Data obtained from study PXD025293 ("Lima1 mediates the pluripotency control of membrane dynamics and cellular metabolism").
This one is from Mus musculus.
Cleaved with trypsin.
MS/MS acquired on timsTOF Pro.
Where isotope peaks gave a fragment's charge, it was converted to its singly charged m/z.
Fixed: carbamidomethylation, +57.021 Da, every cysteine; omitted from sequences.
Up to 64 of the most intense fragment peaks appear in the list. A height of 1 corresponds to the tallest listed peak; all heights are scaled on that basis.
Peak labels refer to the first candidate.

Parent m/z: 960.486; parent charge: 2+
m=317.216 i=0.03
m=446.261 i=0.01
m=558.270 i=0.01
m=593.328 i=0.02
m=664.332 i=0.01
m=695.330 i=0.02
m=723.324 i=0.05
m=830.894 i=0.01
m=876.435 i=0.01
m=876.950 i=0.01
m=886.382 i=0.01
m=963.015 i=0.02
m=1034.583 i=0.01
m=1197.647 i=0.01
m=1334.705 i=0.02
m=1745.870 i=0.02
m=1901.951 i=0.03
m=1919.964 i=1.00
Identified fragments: 317.216 [y3 +GLK], 446.261 [y4 +E], 593.328 [y5 +F], 1034.583 [y9], 1197.647 [y10 +Y], 1334.705 [y11 +H], 876.435 [y15++], 723.324 [b7], 886.382 [b8 +Y], 664.332 [b12++], 830.894 [b15++ +FEG], 695.330 [a7], 1919.964 [prec]
Sequence: PACSGLHYSLQLFEGLK (almost certain, 99%)
Modifications: only the fixed ones
Chemical formula: C87H134N22O25S
Bonds covered: 8 of 16
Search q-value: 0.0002
Observed mass: 1918.957 Da
Cleavage: one end was not made by the enzyme